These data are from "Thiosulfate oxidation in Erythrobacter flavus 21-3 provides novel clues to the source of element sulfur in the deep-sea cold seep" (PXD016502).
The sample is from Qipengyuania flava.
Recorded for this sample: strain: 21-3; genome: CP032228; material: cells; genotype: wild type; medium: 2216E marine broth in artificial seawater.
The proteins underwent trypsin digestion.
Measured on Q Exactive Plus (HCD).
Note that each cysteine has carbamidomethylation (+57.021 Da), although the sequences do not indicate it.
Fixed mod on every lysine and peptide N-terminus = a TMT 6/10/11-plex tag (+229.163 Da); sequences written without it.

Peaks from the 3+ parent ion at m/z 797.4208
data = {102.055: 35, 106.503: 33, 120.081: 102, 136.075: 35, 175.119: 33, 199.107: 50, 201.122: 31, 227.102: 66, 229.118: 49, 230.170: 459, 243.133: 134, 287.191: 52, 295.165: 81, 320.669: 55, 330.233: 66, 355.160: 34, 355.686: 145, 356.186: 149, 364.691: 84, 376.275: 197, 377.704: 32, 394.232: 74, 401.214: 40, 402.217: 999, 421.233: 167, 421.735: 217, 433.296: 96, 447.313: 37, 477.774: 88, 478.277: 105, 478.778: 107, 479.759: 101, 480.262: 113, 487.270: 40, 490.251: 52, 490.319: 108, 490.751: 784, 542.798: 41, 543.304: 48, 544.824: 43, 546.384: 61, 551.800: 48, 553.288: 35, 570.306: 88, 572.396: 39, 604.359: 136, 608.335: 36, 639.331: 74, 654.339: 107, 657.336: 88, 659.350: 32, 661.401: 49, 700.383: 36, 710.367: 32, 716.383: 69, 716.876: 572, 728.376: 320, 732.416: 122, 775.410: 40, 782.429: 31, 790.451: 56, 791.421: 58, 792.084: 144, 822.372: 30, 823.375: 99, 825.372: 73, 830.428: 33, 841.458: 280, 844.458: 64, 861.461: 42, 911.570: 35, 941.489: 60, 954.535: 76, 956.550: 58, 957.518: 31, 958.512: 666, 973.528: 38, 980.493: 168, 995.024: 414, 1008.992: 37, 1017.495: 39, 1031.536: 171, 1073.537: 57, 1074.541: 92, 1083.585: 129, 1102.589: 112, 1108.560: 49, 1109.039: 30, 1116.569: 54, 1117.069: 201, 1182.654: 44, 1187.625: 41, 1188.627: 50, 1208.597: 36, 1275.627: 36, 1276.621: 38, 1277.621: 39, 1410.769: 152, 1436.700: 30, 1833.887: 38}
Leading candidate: GDPASALLEVLDPEQNNK with a sodium ion in place of a proton (+21.982 Da); the site is not settled - 90%
Protein match: Lon protease (lon, A0A5P6NBC9) | Protein positions: 428-445 | Species: Qipengyuania flava
Fragment ions:
402.217 → b_2
958.512 → y_6
230.170 → intact tag
995.024 → y_16++
728.376 → b_6
841.458 → b_7
376.275 → y_1
604.359 → y_3
1083.585 → b_9
732.416 → y_4
480.262 → y_6++ M+1
490.319 → y_2
654.339 → y_9++
479.759 → y_6++
570.306 → b_4
657.336 → b_5
954.535 → b_8
639.331 → b_5-H2O
941.489 → y_6-NH3
791.421 → precursor-H2O+++
287.191 → b_1
1182.654 → b_10
861.461 → y_5
775.410 → y_11++
1208.597 → y_8
700.383 → a_6
102.055 → Imm-E
355.160 → PEQ internal
710.367 → b_6-H2O